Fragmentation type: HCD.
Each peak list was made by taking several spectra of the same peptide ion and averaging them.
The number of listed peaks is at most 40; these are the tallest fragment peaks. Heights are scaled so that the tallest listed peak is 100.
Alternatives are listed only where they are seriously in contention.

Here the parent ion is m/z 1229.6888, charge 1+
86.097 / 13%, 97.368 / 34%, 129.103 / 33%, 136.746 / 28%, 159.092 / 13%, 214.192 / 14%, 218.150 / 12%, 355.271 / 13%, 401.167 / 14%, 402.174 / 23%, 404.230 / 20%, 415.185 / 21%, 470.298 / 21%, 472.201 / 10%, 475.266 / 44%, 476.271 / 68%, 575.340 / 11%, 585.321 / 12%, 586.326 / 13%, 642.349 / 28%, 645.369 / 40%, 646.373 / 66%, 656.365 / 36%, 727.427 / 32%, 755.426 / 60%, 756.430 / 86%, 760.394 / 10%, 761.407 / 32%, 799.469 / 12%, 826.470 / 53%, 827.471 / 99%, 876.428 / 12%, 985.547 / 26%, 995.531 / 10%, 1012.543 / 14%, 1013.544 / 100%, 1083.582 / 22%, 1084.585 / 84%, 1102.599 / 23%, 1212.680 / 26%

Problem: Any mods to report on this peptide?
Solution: No reportable modification.

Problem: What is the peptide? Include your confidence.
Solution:
1) KLIDDAVAWAK 99%

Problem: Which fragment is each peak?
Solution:
86.097 imm(L/I)
129.103 y1-H2O
159.092 imm(W)
214.192 a2
218.150 y2
355.271 b3
401.167 int DDAV
404.230 y3
415.185 int IDDA
470.298 b4
475.266 y4
585.321 b5
645.369 y6
656.365 b6
727.427 a7
755.426 b7
760.394 y7
826.470 b8
995.531 b9-NH3
1012.543 b9
1083.582 b10
1084.585 y10-NH3
1212.680 p-NH3

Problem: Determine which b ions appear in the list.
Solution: b3, b4, b5, b6, b7, b8, b9 and b10.

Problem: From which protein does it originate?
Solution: Transaldolase B (talB, P0A870), residues 50 to 60.